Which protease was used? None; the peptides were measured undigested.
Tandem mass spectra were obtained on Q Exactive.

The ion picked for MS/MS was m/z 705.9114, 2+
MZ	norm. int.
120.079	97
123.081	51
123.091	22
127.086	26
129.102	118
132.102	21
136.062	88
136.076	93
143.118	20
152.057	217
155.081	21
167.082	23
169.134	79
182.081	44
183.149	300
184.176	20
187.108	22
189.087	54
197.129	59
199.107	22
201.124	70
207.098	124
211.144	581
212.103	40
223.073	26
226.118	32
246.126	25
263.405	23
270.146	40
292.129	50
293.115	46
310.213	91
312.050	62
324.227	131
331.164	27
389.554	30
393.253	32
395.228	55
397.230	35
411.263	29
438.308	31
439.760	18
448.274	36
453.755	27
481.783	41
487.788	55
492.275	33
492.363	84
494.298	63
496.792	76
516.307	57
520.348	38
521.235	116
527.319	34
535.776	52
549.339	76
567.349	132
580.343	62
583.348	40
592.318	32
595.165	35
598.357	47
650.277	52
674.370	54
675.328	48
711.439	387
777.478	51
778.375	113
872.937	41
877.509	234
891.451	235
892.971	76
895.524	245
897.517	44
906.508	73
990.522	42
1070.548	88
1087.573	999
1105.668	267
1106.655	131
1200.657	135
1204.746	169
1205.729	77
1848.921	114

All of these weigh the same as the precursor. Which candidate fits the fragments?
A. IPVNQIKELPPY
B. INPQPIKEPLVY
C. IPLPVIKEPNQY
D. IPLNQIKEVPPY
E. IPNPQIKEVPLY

C fits best. Count the b and y ions that match: 4 for A, 1 for B, 11 for C, 5 for D and 3 for E.

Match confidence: secure, 99%
Interpreted peaks: 182.081: y1 | 521.235: y4 | 650.277: y5 | 778.375: y6 | 891.451: y7 | 990.522: y8 | 1087.573: y9 | 1200.657: y10 | 211.144: b2 | 324.227: b3 | 520.348: b5 | 292.129: y2-H2O | 293.115: y2-NH3 | 1070.548: y9-NH3 | 535.776: y9-NH3^2 | 592.318: y10-NH3^2 | 183.149: a2 | 310.213: int LPV | 438.308: int PVIK | 567.349: int PVIKE | 136.076: Y immonium